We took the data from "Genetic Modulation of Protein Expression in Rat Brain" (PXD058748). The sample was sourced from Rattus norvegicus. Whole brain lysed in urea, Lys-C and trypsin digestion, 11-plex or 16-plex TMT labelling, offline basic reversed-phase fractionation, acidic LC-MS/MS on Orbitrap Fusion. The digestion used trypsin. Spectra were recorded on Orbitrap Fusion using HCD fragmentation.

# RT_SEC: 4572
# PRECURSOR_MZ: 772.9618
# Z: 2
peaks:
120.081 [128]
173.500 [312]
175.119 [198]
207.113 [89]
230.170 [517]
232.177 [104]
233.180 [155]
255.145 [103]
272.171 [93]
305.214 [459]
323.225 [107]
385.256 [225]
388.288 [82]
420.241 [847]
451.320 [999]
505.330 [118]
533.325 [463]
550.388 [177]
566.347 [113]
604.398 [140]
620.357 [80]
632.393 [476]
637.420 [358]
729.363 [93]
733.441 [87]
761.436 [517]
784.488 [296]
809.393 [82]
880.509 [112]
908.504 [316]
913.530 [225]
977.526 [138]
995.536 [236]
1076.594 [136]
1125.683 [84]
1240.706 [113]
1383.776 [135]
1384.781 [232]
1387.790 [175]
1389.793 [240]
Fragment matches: 451.320: y1 +K(tmtpro); 550.388: y2 +V; 637.420: y3 +S; 784.488: y4 +F; 913.530: y5 +E; 1125.683: y7 +LV; 420.241: b1 +(tmtpro)-D; 533.325: b2 +L; 632.393: b3 +V; 761.436: b4 +E; 908.504: b5 +F; 995.536: b6 +S; 977.526: b6-H2O; 1076.594: b7-H2O; 505.330: a2; 604.398: a3; 733.441: a4; 880.509: a5; 120.081: immonium F; 305.214: cleaved tag
Top hit: (tmtpro)-DLVEFSVK(tmtpro), probability 0.99
Molecular formula: C59[13C]14H119N11[15N]4O20; Calculated mass: 1543.9107 Da; Error: -1.1 ppm; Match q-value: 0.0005; Protein: Lariat debranching enzyme (Dbr1, A6I2E0); Taxon: Rattus norvegicus; Stretches of unproven order: none